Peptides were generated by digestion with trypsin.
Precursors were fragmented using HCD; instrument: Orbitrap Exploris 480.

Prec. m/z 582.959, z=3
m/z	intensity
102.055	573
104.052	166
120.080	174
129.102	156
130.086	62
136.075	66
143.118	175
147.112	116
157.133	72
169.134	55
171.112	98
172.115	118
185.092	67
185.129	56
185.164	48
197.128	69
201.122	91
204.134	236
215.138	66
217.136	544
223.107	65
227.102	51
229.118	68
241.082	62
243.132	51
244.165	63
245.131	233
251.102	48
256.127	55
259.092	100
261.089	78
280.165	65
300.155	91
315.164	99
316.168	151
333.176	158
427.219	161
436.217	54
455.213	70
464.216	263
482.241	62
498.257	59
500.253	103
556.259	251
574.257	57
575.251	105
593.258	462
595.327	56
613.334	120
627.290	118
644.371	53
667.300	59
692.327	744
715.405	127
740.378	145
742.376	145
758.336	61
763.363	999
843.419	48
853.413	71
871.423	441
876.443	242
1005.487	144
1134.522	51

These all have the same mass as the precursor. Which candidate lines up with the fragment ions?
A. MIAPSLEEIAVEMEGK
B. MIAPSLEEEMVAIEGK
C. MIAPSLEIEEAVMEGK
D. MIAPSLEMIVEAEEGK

It's A: MIAPSLEEIAVEMEGK. b and y ions that find a matching peak: 16 for A, 12 for B, 12 for C and 10 for D.

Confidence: near certain
Labelled peaks:
147.11 y1
204.13 y2
333.18 y3
464.22 y4
593.26 y5
692.33 y6
763.36 y7
876.44 y8
1005.49 y9
1134.52 y10
245.13 b2
316.17 b3
500.25 b5
613.33 b6
742.38 b7
871.42 b8
129.10 y1-H2O
130.09 y1-NH3
315.16 y3-H2O
575.25 y5-H2O
482.24 b5-H2O
595.33 b6-H2O
853.41 b8-H2O
217.14 a2
843.42 a8
143.12 AV-CO internal
157.13 IA-CO internal
171.11 AV internal
185.09 PS internal
185.13 IA internal
201.12 SL internal
215.14 LE-CO internal
229.12 VE internal
241.08 EE-H2O internal
243.13 LE internal
256.13 APS internal
259.09 EE internal
261.09 EM internal
300.16 AVE internal
427.22 PSLE internal
556.26 PSLEE internal
102.06 E immonium
104.05 M immonium